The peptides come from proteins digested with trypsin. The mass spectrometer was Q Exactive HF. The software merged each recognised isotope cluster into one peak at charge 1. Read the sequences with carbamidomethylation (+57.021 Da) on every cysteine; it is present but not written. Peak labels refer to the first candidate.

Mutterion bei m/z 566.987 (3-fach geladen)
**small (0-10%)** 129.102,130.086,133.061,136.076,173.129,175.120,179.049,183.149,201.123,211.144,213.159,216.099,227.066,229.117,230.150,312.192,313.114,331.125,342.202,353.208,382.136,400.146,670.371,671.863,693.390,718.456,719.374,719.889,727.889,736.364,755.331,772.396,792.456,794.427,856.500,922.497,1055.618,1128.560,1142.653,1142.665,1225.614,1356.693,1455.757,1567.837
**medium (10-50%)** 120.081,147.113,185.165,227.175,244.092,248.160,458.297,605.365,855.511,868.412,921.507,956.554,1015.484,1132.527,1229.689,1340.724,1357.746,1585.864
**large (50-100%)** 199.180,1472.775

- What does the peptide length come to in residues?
  A total of 15 residues.

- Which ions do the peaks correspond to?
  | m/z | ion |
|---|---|
| 147.113 | y(1) +K |
| 248.160 | y(2) +T |
| 458.297 | y(4) +PI |
| 605.365 | y(5) +F |
| 718.456 | y(6) +L |
| 855.511 | y(7) +H |
| 956.554 | y(8) +T |
| 1055.618 | y(9) +V |
| 1142.653 | y(10) +S |
| 1229.689 | y(11) +S |
| 1357.746 | y(12) +Q |
| 1472.775 | y(13) +D |
| 1585.864 | y(14) +L |
| 227.175 | b(2) +LL |
| 342.202 | b(3) +D |
| 129.102 | y(1)-H2O |
| 130.086 | y(1)-NH3 |
| 230.150 | y(2)-H2O |
| 1340.724 | y(12)-NH3 |
| 670.371 | y(12)-H2O++ |
| 1455.757 | y(13)-NH3 |
| 727.889 | y(13)-H2O++ |
| 1567.837 | y(14)-H2O |
| 199.180 | a(2) |
| 173.129 | int. VT-CO |
| 183.149 | int. PI-CO |
| 201.123 | int. VT |
| 211.144 | int. PI |
| 216.099 | int. QS |
| 229.117 | int. LD |
| 244.092 | int. DQ |
| 312.192 | int. PIT |
| 313.114 | int. DQS-H2O |
| 331.125 | int. DQS |
| 120.081 | F immonium |

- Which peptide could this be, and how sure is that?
  LLDQSSVTHLFPITK
Est. probability: 99%
Could also be: n/a

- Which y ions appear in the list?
  y1, y2, y4, y5, y6, y7, y8, y9, y10, y11, y12, y13 and y14.